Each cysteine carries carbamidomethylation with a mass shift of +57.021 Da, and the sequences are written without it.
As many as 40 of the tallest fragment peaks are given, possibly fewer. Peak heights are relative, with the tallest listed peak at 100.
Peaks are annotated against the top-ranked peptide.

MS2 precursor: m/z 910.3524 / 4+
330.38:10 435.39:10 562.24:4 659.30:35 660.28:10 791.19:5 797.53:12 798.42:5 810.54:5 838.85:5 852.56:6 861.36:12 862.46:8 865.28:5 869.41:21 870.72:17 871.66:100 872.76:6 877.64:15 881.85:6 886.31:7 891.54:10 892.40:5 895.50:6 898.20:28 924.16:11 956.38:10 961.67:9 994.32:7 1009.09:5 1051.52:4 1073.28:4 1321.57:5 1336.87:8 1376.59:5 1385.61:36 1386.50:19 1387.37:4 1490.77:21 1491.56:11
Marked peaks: y7 2+ = 330.38, y9 2+ = 435.39, y6 = 562.24, y7 = 659.30, b14 2+ = 810.54, y9-NH3 = 852.56, y9 = 869.41, b8-NH3 = 886.31, y16 2+ = 891.54, b23-H3PO4 2+ = 1336.87, b23-H2O 2+ = 1376.59, b23 2+ = 1385.61
Putative IDs:
  SQSELDDQHDYDSVAS[Phospho]DEDT[Phospho]DQEPLPSAGATR (outside chance, 15%)
  SQSELDDQHDYDS[Phospho]VAS[Phospho]DEDTDQEPLPSAGATR (outside chance, 10%)
  SQSELDDQHDYDS[Phospho]VASDEDT[Phospho]DQEPLPSAGATR (outside chance, 5%)
The site of the modification is ambiguous.

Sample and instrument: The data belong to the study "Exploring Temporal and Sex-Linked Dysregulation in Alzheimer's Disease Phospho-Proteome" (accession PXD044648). Sample organism: Mus musculus. Recorded for this sample: material: hippocampus; time: 9 months of age; extract: TiO2-enriched phosphopeptides. The proteins underwent trypsin digestion. Measured on LTQ Orbitrap Elite (CID). MS2 resolution: low (0.5 m/z tolerance).